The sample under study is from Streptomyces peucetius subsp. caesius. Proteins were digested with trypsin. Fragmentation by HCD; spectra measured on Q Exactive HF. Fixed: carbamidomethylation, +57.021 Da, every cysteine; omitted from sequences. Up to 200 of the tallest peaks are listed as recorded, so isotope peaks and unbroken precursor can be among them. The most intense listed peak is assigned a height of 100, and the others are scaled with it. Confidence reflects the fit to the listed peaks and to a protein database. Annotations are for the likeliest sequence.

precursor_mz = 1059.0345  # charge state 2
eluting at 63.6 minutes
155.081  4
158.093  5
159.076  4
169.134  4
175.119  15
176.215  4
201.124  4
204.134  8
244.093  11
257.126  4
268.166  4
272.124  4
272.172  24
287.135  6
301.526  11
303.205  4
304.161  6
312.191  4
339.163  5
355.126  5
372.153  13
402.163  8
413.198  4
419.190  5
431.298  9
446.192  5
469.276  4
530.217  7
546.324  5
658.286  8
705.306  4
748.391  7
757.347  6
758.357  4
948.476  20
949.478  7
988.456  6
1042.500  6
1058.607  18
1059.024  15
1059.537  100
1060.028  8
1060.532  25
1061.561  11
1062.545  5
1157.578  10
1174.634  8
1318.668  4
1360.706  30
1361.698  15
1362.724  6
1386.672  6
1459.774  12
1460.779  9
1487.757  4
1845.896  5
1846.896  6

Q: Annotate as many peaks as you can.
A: 159.076 b2, 204.134 y2, 244.093 internal-QD, 257.126 internal-QQ, 272.124 internal-AEA, 287.135 b3, 303.205 y3, 372.153 internal-QDQ, 402.163 b4, 431.298 y4, 530.217 b5, 546.324 y5, 658.286 b6, 748.391 y7, 757.347 b7, 758.357 b7 isotope, 948.476 y9, 949.478 y9 isotope, 1059.024 precursor^2+, 1061.561 y10, 1174.634 y11, 1360.706 y13, 1361.698 y13 isotope, 1459.774 y14, 1460.779 y14 isotope

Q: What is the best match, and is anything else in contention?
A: SAQDQQVGELIAEAMDKVGK
How sure: 99%

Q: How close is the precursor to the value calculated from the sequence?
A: The computed m/z is 1059.0308; the error is therefore +3.5 ppm.

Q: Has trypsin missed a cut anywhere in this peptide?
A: 1 missed, following K17.

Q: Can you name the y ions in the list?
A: y2, y3, y4, y5, y7, y9, y10, y11, y13 and y14.

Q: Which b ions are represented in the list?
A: b2, b3, b4, b5, b6 and b7.